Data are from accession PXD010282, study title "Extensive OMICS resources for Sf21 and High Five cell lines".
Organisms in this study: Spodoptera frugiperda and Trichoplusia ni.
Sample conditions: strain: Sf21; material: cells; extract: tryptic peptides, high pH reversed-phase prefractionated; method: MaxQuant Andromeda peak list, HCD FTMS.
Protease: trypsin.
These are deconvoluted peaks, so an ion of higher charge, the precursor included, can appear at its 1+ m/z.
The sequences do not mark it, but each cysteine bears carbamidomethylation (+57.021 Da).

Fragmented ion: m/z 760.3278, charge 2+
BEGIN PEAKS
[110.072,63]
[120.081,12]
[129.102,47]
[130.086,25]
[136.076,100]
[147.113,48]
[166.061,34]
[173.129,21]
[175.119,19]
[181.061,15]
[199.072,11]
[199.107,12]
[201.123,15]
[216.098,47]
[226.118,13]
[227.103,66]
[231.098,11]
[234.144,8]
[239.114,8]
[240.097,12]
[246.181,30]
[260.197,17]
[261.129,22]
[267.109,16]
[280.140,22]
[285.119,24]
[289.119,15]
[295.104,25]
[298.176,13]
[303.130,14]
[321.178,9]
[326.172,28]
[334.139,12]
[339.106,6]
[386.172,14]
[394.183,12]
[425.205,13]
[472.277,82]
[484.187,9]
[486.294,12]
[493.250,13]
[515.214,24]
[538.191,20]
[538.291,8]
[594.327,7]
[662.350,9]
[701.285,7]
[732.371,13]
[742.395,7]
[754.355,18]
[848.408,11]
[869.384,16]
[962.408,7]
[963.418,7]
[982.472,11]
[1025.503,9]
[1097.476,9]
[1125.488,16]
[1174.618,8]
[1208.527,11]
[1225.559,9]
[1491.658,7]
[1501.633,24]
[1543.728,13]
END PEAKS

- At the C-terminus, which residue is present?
  Lysine, i.e. K.

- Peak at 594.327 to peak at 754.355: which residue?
  gap=160.028; residue=cysteine (C) with carbamidomethylation; residue mass=160.031

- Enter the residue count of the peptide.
  Number of residues: 13.

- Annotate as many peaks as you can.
  110.072,imm H
129.102,y1-18
130.086,y1-17
136.076,imm Y
147.113,y1
166.061,b1
260.197,y2
267.109,a2
295.104,b2
538.191,b4
594.327,y6
754.355,y7
869.384,y8
982.472,y9
1208.527,y11-17
1225.559,y11

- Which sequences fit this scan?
  [Formyl]-HEQDIDCGGGYLK
How sure: fairly confident, 90%

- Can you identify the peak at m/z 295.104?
  The peak at m/z 295.104 is the ion b2, which here means the first 2 residues (HE), charge 1+.

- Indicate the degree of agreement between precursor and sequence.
  Using the theoretical m/z of 760.3277, one obtains an error of +0.1 ppm.

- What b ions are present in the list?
  b1, b2 and b4.